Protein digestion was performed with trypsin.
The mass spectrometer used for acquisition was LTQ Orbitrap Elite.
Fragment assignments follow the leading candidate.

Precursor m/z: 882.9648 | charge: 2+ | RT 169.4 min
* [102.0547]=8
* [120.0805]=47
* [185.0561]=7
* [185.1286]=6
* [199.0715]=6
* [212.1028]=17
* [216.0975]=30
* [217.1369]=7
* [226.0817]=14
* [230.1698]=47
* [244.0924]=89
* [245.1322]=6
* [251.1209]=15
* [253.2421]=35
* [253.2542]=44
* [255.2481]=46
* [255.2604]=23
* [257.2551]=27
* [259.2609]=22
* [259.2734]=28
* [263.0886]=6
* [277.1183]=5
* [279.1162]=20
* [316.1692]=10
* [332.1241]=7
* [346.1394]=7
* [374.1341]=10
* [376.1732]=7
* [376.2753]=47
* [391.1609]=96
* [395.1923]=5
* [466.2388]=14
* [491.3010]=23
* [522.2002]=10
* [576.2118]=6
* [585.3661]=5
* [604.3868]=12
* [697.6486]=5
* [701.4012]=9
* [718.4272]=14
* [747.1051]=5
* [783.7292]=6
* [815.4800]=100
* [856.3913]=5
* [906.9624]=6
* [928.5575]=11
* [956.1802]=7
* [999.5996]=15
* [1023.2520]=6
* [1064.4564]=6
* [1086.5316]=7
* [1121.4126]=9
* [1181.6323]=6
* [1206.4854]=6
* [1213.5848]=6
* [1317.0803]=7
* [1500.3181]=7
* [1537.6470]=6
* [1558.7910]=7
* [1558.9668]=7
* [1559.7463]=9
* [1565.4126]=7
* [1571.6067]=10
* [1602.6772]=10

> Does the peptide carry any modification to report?
Yes. To report: a TMT 6/10/11-plex tag on K13.

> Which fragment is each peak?
mz,ion
102.0547,imm E
120.0805,imm F
185.1286,int. IA
212.1028,int. PN
216.0975,a2
217.1369,int. MI-CO
226.0817,b2-H2O
230.1698,intact tag
244.0924,b2
245.1322,int. MI
251.1209,int. FM-CO
263.0886,int. MM
277.1183,int. EF
279.1162,int. FM
316.1692,int. MIA
374.1341,b3-NH3
376.1732,int. MMI
376.2753,y1
391.1609,b3
491.3010,y2
522.2002,b4
604.3868,y3
701.4012,y4-NH3
718.4272,y4
815.4800,y5
928.5575,y6
999.5996,y7

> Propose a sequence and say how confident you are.
* NEFMMIALPNLDK[TMT6plex] - near certain

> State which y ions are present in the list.
y1, y2, y3, y4, y5, y6 and y7.